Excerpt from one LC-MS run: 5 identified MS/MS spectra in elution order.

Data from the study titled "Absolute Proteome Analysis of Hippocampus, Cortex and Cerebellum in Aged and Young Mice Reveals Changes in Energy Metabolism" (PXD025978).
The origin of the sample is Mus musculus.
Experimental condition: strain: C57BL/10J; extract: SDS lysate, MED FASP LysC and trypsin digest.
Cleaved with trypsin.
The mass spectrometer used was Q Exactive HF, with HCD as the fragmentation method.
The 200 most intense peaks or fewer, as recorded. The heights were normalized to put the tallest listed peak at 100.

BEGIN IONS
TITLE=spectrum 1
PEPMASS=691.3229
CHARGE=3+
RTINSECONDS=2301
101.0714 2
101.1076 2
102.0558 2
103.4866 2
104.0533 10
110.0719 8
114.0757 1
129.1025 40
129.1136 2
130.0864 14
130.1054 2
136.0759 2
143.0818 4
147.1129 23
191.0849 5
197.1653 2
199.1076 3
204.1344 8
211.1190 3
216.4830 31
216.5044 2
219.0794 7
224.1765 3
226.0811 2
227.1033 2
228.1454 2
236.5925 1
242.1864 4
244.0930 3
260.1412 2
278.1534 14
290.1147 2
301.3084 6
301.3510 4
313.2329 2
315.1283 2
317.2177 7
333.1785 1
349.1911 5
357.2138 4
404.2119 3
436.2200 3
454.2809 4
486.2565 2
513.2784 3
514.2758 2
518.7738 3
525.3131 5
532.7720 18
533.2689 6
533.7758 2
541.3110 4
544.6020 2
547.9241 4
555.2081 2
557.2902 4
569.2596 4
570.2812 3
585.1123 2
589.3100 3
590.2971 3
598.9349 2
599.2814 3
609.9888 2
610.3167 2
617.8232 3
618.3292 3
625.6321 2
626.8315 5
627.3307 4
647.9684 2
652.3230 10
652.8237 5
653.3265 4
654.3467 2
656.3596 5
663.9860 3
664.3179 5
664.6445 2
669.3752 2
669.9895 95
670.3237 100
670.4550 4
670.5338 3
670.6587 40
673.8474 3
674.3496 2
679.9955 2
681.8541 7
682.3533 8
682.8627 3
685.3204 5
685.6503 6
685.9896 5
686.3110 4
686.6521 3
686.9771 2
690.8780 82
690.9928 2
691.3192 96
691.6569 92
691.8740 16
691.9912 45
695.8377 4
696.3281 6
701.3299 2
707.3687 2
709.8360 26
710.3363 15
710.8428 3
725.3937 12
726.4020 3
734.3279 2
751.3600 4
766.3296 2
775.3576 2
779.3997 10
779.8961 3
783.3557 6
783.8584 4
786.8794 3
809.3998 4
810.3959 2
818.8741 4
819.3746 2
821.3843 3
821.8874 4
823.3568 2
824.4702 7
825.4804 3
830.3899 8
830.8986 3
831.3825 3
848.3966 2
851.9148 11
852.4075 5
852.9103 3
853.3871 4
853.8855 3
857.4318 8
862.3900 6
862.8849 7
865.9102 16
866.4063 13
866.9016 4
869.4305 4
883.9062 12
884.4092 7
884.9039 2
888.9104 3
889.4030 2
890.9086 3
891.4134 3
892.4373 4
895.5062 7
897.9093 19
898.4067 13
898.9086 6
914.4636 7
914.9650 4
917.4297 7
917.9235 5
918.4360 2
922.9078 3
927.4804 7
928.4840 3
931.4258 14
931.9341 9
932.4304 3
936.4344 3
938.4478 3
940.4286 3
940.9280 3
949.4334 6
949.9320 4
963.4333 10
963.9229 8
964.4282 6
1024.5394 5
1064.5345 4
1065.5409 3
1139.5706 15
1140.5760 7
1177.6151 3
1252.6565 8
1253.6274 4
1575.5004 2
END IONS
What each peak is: 147.1129 = y(1), 278.1534 = y(2), 349.1911 = y(3), 436.2200 = y(4), 766.3296 = y(13)(2+), 922.9078 = y(16)(2+), 228.1454 = b(2), 541.3110 = b(5), 669.3752 = b(6), 513.2784 = b(9)(2+), 652.3230 = b(11)(2+), 709.8360 = b(12)(2+), 783.3557 = b(13)(2+), 818.8741 = b(14)(2+), 862.3900 = b(15)(2+), 897.9093 = b(16)(2+), 963.4333 = b(17)(2+), 129.1025 = y(1)-H2O, 130.0864 = y(1)-NH3, 260.1412 = y(2)-H2O, 590.2971 = y(6)-CH4SO, 734.3279 = y(13)-CH4SO(2+), 890.9086 = y(16)-CH4SO(2+), 211.1190 = b(2)-NH3, 701.3299 = b(12)-NH3(2+), 853.3871 = b(15)-H2O(2+), 888.9104 = b(16)-H2O(2+), 313.2329 = a(3), 669.9895 = precursor-CH4SO(3+), 685.3204 = precursor-H2O(3+), 691.3192 = precursor(3+), 290.1147 = SAM internal, 101.0714 = imm. Q, 101.1076 = imm. K, 102.0558 = imm. E, 104.0533 = imm. M, 129.1136 = imm. R, 136.0759 = imm. Y, 130.1054 = y(1)-H2O M+1, 652.8237 = b(11)(2+) M+1, 653.3265 = b(11)(2+) M+2, 670.3237 = precursor-CH4SO(3+) M+1, 670.6587 = precursor-CH4SO(3+) M+2, 685.6503 = precursor-H2O(3+) M+1, 685.9896 = precursor-H2O(3+) M+2, 691.6569 = precursor(3+) M+1, 691.9912 = precursor(3+) M+2, 710.3363 = b(12)(2+) M+1, 710.8428 = b(12)(2+) M+2, 783.8584 = b(13)(2+) M+1, 819.3746 = b(14)(2+) M+1, 853.8855 = b(15)-H2O(2+) M+1, 862.8849 = b(15)(2+) M+1, 891.4134 = y(16)-CH4SO(2+) M+1, 898.4067 = b(16)(2+) M+1, 898.9086 = b(16)(2+) M+2
Match: ARLAEQAERYDDM(ox)ASAMK (99%)
Protein: 14-3-3 protein eta (Ywhah, P68510)
Position in protein: 11-28
Taxon: Mus musculus
Apparently also in the isolation window: KLDEAVAEAHLGK (2+, m/z 690.88): 204.1344 = y(2), 242.1864 = b(2), 317.2177 = y(3), 357.2138 = b(3), 454.2809 = y(4), 486.2565 = b(4), 525.3131 = y(5), 557.2902 = b(5), 656.3596 = b(6), 725.3937 = y(7), 895.5062 = y(9), 927.4804 = b(9), 1024.5394 = y(10), 1064.5345 = b(10), 1139.5706 = y(11), 1177.6151 = b(11), 1252.6565 = y(12)

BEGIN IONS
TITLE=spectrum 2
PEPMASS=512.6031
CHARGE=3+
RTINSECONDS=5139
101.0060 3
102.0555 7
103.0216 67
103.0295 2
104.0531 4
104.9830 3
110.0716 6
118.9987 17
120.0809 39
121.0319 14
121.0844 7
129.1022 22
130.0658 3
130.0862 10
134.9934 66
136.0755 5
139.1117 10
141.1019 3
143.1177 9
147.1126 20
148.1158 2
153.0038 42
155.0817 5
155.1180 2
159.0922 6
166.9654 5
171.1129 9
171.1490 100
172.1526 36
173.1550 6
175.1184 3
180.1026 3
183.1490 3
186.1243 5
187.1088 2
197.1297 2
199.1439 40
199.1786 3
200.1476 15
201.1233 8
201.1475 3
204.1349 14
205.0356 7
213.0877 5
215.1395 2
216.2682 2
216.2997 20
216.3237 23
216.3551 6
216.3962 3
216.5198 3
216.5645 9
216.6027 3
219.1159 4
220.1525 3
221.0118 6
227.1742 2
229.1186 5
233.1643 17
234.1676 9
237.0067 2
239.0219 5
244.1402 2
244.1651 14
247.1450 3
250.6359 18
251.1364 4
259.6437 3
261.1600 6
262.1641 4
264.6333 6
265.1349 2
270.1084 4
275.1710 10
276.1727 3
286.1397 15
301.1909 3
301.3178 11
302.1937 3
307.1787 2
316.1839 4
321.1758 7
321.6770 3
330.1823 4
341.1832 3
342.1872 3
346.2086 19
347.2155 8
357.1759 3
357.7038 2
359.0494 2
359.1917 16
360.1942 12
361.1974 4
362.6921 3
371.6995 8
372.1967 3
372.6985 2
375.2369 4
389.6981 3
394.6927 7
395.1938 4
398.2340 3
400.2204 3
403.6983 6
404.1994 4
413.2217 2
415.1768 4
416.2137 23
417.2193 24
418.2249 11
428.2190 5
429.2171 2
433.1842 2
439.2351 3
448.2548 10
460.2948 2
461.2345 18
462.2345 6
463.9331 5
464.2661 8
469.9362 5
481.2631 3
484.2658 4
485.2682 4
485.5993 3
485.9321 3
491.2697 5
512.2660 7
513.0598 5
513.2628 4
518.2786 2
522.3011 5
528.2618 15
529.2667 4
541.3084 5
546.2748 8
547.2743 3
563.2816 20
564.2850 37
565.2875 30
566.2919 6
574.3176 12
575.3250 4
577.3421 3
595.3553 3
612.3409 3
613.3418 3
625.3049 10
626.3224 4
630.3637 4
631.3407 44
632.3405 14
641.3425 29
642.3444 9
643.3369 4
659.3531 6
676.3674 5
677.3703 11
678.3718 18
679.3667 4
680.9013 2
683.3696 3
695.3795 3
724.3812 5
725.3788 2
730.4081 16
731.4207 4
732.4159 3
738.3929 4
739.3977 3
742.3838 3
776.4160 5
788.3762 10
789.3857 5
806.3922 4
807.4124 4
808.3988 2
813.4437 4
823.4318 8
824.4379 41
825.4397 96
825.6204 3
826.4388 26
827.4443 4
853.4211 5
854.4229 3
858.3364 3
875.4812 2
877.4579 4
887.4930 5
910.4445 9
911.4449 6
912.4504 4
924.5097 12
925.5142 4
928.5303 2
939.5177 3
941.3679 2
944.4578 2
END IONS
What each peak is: 147.1126 = y(1), 204.1349 = y(2), 275.1710 = y(3), 346.2086 = y(4), 461.2345 = y(5), 574.3176 = y(6), 631.3407 = y(7), 730.4081 = y(8), 630.3637 = y(12)(2+), 433.1842 = b(3), 546.2748 = b(4), 659.3531 = b(5), 330.1823 = b(5)(2+), 806.3922 = b(6), 403.6983 = b(6)(2+), 129.1022 = y(1)-H2O, 130.0862 = y(1)-NH3, 186.1243 = y(2)-H2O, 187.1088 = y(2)-NH3, 813.4437 = y(9)-CH4SO, 213.0877 = b(2)-CH4SO, 415.1768 = b(3)-H2O, 528.2618 = b(4)-H2O, 264.6333 = b(4)-H2O(2+), 595.3553 = b(5)-CH4SO, 641.3425 = b(5)-H2O, 321.1758 = b(5)-H2O(2+), 788.3762 = b(6)-H2O, 394.6927 = b(6)-H2O(2+), 944.4578 = b(8)-H2O, 102.0555 = a(1), 518.2786 = a(4), 491.2697 = precursor-CH4SO(3+), 357.1759 = GLDA internal, 360.1942 = LM(ox)V internal, 417.2193 = LM(ox)VG internal, 104.0531 = imm. M, 148.1158 = y(1) M+1, 265.1349 = b(4)-H2O(2+) M+1, 276.1727 = y(3) M+1, 321.6770 = b(5)-H2O(2+) M+1, 347.2155 = y(4) M+1, 361.1974 = LM(ox)V internal M+1, 395.1938 = b(6)-H2O(2+) M+1, 404.1994 = b(6)(2+) M+1, 418.2249 = LM(ox)VG internal M+1, 462.2345 = y(5) M+1, 529.2667 = b(4)-H2O M+1, 547.2743 = b(4) M+1, 575.3250 = y(6) M+1, 632.3405 = y(7) M+1, 642.3444 = b(5)-H2O M+1, 789.3857 = b(6)-H2O M+1
Match: EM(ox)RILM(ox)VGLDAAGK (99%)
Apparently also in the isolation window: LGDICFSLR (2+, m/z 512.27): 171.1129 = b(2), 175.1184 = y(1), 286.1397 = b(3), 375.2369 = y(3), 522.3011 = y(4), 738.3929 = y(6), 853.4211 = y(7), 910.4445 = y(8)

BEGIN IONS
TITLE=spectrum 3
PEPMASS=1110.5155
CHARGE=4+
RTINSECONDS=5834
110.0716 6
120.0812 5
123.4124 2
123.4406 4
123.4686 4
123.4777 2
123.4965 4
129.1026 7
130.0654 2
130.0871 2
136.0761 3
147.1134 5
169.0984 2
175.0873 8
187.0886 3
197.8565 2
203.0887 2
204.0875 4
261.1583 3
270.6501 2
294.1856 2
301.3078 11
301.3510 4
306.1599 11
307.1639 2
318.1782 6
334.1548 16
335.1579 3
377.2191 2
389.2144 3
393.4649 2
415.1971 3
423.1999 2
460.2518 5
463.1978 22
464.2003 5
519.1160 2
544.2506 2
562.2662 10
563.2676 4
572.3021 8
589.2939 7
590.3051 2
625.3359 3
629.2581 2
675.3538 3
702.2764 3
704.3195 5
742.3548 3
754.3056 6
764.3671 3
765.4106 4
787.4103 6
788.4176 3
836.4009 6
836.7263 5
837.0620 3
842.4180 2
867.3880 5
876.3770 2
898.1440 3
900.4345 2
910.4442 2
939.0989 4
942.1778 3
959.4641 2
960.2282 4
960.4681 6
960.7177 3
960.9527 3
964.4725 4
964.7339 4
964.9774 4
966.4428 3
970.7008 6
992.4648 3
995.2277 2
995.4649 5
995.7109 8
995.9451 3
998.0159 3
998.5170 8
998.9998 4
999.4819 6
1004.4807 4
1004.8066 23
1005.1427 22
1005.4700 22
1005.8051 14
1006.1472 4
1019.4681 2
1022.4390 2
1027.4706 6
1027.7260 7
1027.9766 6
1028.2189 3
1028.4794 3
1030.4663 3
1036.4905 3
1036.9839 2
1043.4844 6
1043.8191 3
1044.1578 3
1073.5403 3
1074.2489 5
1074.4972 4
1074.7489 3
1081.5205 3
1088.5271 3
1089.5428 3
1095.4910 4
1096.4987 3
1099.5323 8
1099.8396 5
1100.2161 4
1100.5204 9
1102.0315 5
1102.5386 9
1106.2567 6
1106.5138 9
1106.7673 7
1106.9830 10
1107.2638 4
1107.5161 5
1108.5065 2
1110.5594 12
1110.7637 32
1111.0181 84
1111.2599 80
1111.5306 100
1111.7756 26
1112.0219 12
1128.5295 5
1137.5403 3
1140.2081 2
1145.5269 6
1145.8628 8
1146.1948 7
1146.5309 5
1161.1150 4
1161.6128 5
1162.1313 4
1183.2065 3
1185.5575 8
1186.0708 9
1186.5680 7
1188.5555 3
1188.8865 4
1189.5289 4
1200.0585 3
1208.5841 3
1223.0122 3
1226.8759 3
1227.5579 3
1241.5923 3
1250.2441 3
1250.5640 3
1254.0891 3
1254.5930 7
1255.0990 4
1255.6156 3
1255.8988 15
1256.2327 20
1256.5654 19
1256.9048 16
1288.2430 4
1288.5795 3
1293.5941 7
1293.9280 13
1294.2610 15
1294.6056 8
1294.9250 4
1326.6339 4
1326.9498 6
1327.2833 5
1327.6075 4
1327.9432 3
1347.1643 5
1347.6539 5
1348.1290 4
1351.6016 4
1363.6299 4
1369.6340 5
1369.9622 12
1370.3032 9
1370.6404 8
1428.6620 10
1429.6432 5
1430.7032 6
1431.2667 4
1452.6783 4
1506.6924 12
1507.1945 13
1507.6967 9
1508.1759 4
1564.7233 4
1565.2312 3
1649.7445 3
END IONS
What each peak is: 147.1134 = y(1), 261.1583 = y(2), 318.1782 = y(3), 389.2144 = y(4), 460.2518 = y(5), 589.2939 = y(6), 1128.5295 = y(10), 998.0159 = y(17)(2+), 1004.4807 = y(27)(3+), 1099.5323 = y(30)(3+), 334.1548 = b(2), 463.1978 = b(3), 562.2662 = b(4), 675.3538 = b(5), 1428.6620 = b(12), 1223.0122 = b(22)(2+), 1137.5403 = b(30)(3+), 129.1026 = y(1)-H2O, 130.0871 = y(1)-NH3, 1326.6339 = y(23)-NH3(2+), 1369.6340 = y(24)-H2O(2+), 544.2506 = b(4)-H2O, 306.1599 = a(2), 1106.2567 = precursor-NH3(4+), 415.1971 = WEV internal, 423.1999 = HGID internal, 110.0716 = imm. H, 120.0812 = imm. F, 136.0761 = imm. Y, 307.1639 = a(2) M+1, 335.1579 = b(2) M+1, 464.2003 = b(3) M+1, 563.2676 = b(4) M+1, 1106.5138 = precursor-NH3(4+) M+1, 1106.7673 = precursor-NH3(4+) M+2
Match: FWEVISDEHGIDPTGSYHGDSDLQLERINVYYNEAAGNK (90%)
Protein: Tubulin beta-2A chain (Tubb2a, Q7TMM9)
Position in protein: 20-58
Taxon: Mus musculus

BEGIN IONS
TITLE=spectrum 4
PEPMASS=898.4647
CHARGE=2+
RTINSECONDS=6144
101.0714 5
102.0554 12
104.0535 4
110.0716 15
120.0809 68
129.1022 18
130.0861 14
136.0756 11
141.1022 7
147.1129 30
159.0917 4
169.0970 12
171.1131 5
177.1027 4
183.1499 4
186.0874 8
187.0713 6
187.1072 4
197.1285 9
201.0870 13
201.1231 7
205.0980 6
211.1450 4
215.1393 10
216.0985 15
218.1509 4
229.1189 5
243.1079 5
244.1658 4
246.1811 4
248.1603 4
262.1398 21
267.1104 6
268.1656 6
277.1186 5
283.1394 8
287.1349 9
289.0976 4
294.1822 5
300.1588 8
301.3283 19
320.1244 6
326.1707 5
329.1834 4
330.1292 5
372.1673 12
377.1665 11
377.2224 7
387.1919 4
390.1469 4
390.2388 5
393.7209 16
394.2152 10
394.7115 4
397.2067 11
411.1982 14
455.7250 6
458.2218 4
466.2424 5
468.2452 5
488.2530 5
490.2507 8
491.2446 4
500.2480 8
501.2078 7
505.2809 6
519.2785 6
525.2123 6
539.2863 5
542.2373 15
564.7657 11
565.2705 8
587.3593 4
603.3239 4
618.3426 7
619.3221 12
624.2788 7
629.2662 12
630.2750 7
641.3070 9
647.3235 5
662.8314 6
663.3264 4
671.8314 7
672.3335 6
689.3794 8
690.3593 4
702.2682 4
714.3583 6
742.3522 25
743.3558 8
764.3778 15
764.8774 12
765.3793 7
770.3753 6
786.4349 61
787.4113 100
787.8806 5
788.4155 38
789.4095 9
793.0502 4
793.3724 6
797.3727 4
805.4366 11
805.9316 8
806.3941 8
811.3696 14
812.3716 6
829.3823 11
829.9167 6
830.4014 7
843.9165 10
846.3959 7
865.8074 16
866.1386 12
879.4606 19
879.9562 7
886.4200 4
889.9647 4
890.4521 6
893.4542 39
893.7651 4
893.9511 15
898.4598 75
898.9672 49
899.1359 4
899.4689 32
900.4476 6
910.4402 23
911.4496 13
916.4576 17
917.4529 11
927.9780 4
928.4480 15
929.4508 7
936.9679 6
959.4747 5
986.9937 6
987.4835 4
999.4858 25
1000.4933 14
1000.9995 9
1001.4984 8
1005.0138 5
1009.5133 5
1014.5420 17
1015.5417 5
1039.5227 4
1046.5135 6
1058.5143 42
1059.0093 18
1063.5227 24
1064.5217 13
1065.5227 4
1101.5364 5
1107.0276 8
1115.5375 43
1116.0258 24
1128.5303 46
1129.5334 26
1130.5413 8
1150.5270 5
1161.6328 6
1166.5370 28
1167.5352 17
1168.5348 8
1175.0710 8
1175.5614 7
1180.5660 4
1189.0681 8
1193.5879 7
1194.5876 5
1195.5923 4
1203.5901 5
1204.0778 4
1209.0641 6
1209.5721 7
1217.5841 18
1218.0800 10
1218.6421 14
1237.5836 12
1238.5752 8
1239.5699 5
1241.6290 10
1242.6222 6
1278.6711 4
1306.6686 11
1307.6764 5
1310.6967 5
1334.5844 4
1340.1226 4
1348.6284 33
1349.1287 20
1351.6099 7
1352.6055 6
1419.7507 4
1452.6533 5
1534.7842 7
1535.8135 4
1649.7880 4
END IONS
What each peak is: 147.1129 = y(1), 262.1398 = y(2), 377.1665 = y(3), 490.2507 = y(4), 1310.6967 = y(11), 805.4366 = y(14)(2+), 187.0713 = b(2), 1046.5135 = b(10), 1193.5879 = b(11), 1306.6686 = b(12), 1419.7507 = b(13), 1534.7842 = b(14), 129.1022 = y(1)-H2O, 130.0861 = y(1)-NH3, 458.2218 = b(9)-H2O(2+), 898.4598 = precursor(2+), 102.0554 = imm. E, 120.0809 = imm. F, 805.9316 = y(14)(2+) M+1, 898.9672 = precursor(2+) M+1, 899.4689 = precursor(2+) M+2, 1194.5876 = b(11) M+1, 1195.5923 = b(11) M+2, 1307.6764 = b(12) M+1
Match: ADEGISFRGLFIIDDK (90%)
Protein: Peroxiredoxin-1 (Prdx1, P35700)
Position in protein: 121-136
Taxon: Mus musculus
Apparently also in the isolation window: AYHEQLSVAEITNACFEPANQMVK (3+, m/z 898.42): 246.1811 = y(2), 372.1673 = b(3), 377.2224 = y(3), 501.2078 = b(4), 505.2809 = y(4), 619.3221 = y(5), 629.2662 = b(5), 690.3593 = y(6), 742.3522 = b(6), 787.4113 = y(7), 829.3823 = b(7), 916.4576 = y(8), 928.4480 = b(8), 999.4858 = b(9), 1063.5227 = y(9), 1128.5303 = b(10), 1166.5370 = y(10), 1351.6099 = y(12), 1452.6533 = y(13)

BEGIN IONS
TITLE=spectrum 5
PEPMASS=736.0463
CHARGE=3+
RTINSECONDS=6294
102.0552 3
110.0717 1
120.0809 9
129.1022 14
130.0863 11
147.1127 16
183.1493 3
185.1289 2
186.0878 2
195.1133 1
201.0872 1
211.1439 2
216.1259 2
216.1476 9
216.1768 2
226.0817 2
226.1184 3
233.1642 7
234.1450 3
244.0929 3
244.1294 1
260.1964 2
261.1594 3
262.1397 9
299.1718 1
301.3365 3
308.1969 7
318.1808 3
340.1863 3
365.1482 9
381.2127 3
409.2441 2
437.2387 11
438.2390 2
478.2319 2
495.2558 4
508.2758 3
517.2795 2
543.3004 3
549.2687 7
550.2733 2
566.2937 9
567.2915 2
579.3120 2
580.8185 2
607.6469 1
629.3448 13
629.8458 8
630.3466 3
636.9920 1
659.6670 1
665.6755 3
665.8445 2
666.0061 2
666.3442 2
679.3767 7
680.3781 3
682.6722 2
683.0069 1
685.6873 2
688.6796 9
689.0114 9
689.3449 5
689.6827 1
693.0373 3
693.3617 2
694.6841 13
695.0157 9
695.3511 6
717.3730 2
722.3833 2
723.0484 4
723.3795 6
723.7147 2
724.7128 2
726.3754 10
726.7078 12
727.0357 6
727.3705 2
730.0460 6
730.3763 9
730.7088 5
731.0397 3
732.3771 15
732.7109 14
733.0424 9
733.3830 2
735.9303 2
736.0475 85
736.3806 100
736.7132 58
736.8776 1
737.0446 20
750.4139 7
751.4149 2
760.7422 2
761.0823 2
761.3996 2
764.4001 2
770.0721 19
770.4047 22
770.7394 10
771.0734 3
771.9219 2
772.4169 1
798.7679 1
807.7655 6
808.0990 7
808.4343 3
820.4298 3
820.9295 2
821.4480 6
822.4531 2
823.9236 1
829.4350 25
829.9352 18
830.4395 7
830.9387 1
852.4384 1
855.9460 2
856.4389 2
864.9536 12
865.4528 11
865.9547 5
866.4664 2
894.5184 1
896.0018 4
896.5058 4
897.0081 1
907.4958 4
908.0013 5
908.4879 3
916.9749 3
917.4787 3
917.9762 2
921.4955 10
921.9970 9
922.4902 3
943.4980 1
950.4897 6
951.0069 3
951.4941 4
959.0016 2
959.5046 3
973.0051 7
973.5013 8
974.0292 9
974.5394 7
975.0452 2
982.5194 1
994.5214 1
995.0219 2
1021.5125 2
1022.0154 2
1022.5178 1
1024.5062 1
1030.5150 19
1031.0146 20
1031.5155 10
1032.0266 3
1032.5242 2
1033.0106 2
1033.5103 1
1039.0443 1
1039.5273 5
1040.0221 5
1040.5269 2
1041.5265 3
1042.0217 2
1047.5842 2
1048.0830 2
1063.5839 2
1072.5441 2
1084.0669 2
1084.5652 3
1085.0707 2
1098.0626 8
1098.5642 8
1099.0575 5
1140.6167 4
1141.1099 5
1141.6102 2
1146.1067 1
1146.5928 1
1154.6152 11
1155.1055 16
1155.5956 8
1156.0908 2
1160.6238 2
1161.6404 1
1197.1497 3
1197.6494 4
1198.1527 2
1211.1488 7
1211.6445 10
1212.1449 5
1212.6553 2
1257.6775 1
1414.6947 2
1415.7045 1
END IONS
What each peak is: 147.1127 = y(1), 262.1397 = y(2), 365.1482 = y(3), 478.2319 = y(4), 549.2687 = y(5), 1039.0443 = y(18)(2+), 693.0373 = y(18)(3+), 244.0929 = b(2), 665.8445 = b(11)(2+), 722.3833 = b(12)(2+), 771.9219 = b(13)(2+), 829.4350 = b(14)(2+), 864.9536 = b(15)(2+), 921.4955 = b(16)(2+), 973.0051 = b(17)(2+), 1030.5150 = b(18)(2+), 129.1022 = y(1)-H2O, 130.0863 = y(1)-NH3, 244.1294 = y(2)-H2O, 823.9236 = y(14)-NH3(2+), 916.9749 = y(16)-NH3(2+), 226.0817 = b(2)-H2O, 820.4298 = b(14)-H2O(2+), 855.9460 = b(15)-H2O(2+), 1021.5125 = b(18)-H2O(2+), 102.0552 = a(1), 730.0460 = precursor-H2O(3+), 736.0475 = precursor(3+), 120.0809 = imm. F, 550.2733 = y(5) M+1, 666.3442 = b(11)(2+) M+1, 730.3763 = precursor-H2O(3+) M+1, 730.7088 = precursor-H2O(3+) M+2, 731.0397 = precursor-H2O(3+) M+3, 736.3806 = precursor(3+) M+1, 736.7132 = precursor(3+) M+2, 737.0446 = precursor(3+) M+3, 772.4169 = b(13)(2+) M+1, 820.9295 = b(14)-H2O(2+) M+1, 829.9352 = b(14)(2+) M+1, 830.4395 = b(14)(2+) M+2, 830.9387 = b(14)(2+) M+3, 865.4528 = b(15)(2+) M+1, 865.9547 = b(15)(2+) M+2, 917.4787 = y(16)-NH3(2+) M+1, 917.9762 = y(16)-NH3(2+) M+2, 921.9970 = b(16)(2+) M+1, 973.5013 = b(17)(2+) M+1, 1022.0154 = b(18)-H2O(2+) M+1, 1022.5178 = b(18)-H2O(2+) M+2, 1031.0146 = b(18)(2+) M+1, 1031.5155 = b(18)(2+) M+2
Match: ENISVRQAFERLVDAICDK (99%)
Protein: Ras-related protein Rab-3B (Rab3b, Q9CZT8)
Position in protein: 168-186
Taxon: Mus musculus